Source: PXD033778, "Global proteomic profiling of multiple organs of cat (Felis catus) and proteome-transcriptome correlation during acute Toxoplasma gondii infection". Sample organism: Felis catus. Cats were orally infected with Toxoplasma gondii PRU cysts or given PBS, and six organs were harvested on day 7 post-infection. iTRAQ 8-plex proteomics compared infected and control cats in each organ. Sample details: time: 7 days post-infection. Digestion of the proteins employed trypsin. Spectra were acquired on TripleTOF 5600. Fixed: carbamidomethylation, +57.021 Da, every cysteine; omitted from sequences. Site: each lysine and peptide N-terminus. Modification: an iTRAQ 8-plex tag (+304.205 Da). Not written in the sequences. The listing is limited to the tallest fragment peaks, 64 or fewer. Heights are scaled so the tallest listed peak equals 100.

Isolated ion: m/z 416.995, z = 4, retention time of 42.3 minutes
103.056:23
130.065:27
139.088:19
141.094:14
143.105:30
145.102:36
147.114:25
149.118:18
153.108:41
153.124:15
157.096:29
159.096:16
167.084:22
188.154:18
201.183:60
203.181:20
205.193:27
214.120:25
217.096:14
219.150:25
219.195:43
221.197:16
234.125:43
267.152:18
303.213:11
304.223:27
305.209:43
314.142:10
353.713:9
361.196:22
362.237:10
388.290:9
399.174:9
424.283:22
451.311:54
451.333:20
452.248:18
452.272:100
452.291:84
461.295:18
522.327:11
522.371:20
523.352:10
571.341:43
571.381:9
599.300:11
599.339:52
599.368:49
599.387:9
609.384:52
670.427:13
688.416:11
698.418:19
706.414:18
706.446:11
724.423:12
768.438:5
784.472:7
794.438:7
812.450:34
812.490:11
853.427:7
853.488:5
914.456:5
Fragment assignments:
ion	m/z
y1 +K	451.31
y3 +SA	609.38
y4 +P	706.45
y5 +F	853.49
b1 +F	452.27
b2 +F	599.34
b3 +V	698.42
b4 +N	812.45
y4-H2O	688.42
b4-H2O	794.44
a1	424.28
a2	571.34
a3	670.43
whole tag	305.21
ID: FFVNFPSAK
How sure: 99%
Also possible: none
Mods: only the fixed ones; Chemical formula: C67[13C]14H121N17[15N]2O18; Monoisotopic mass: 1663.9547 Da; Explained intensity: 31%; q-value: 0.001; Protein match: superoxide dismutase (CYGB, A0ABI7YZ98); Position in protein: 49-57; Protein's organism: Felis catus; Order taken from the database: S7-A8